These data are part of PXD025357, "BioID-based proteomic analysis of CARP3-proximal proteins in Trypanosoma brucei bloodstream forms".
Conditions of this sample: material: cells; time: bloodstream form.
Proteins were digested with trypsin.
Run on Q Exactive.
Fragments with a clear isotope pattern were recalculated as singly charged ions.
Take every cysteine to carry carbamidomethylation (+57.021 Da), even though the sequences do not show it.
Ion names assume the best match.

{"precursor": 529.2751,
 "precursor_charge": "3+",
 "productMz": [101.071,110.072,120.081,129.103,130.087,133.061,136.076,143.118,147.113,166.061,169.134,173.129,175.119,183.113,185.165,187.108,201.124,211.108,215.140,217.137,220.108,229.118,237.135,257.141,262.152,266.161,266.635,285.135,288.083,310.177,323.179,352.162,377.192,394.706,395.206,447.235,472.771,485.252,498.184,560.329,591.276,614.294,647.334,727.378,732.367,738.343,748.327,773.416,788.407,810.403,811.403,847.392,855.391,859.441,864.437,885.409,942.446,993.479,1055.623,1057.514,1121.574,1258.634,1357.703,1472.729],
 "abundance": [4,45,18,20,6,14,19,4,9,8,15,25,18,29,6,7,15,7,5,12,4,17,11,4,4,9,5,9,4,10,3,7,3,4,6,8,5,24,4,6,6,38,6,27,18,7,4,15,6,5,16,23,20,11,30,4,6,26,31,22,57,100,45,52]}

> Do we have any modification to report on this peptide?
Modifications to report: none.

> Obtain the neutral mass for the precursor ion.
Using (m/z − 1.00728) × 3, the mass is 1584.803 Da.

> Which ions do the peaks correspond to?
- y1 +R, 175.119
- y3 +YF, 485.252
- y4 +E, 614.294
- y5 +L, 727.378
- y6 +H, 864.437
- y7 +E, 993.479
- y8 +K, 1121.574
- y9 +H, 1258.634
- y10 +V, 1357.703
- y11 +D, 1472.729
- b2 +LD, 229.118
- b7, 859.441
- b2-H2O, 211.108
- b3-H2O, 310.177
- b4-H2O, 447.235
- a2, 201.124
- internal-VH, 237.135
- internal-HK, 266.161
- internal-DVH, 352.162
- internal-HKE-H2O, 377.192
- internal-HKE, 395.206
- imm. H, 110.072
- imm. F, 120.081
- imm. Y, 136.076

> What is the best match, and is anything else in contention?
LDVHKEHLEYFR
Match probability: 99%